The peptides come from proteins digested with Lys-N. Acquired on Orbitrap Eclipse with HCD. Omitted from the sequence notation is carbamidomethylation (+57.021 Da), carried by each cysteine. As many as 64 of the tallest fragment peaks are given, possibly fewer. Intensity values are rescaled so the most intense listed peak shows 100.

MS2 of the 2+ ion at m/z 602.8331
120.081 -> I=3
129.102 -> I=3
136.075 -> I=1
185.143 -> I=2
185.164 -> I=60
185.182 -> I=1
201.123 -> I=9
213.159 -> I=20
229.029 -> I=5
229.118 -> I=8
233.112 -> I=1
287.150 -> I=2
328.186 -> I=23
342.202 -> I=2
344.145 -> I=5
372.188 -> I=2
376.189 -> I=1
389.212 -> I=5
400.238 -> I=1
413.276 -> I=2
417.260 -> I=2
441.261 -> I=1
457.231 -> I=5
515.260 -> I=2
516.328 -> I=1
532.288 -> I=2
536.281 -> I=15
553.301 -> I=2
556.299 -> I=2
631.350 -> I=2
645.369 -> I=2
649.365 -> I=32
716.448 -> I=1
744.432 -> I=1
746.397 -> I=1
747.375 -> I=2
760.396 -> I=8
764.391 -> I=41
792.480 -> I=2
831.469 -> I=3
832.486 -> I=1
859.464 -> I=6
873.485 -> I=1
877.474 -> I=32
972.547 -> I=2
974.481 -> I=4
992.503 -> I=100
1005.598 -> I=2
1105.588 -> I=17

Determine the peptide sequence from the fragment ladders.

Precursor record: m/z 602.8331 | charge 2+ | neutral mass 1203.652 Da.

In the y series, reading runs from the C-terminus and begins at water plus a proton (19.018):
y2 233.112: +214.094 = possibly D + V (order not shown)
y3 389.212: +156.100 = R
y4 536.281: +147.069 = F
y5 649.365: +113.084 = L/I
y6 764.391: +115.026 = D
y7 877.474: +113.083 = L/I
y8 992.503: +115.029 = D
y9 1105.588: +113.085 = L/I
Gap between the last y ion and the whole peptide (MH+): 99.07 = V

The b-ion series, read from the N-terminus, with a start of 1.007 (one proton):
b2 213.159: +212.152 = possibly L/I + V (order not shown)
b3 328.186: +115.027 = D
b5 556.299: +228.113 = possibly D + L/I, or E + V, or M + P (order not shown)
b(n) 972.547: +416.248 = unidentified residues
From the last b ion to the whole peptide (MH+, less water): 214.10 = possibly D + V (order not shown)

Reading, N- to C-terminus: VLDLDLFR(214.094 Da) (unresolved stretches are given as masses). Each L may be isoleucine.

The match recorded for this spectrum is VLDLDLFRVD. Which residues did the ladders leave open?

- VD: calculated 214.095, observed 214.094
The peptide's calculated mass is 1203.650 Da.

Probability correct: 99%
Annotation: y2 233.11, y3 389.21, y4 536.28, y5 649.37, y6 764.39, y7 877.47, y8 992.50, y9 1105.59, y9^2+ 553.30, b2 213.16, b3 328.19, b5 556.30, b8 972.55, y3-17 372.19, y5-18 631.35, y7-18 859.46, a2 185.16, internal LD-28 201.12, internal LD 229.12, internal LDL 342.20, internal DLD 344.15, internal DLF 376.19, internal LFR 417.26, internal LDLD 457.23, internal LFRV 516.33, internal DLFR 532.29, immonium F 120.08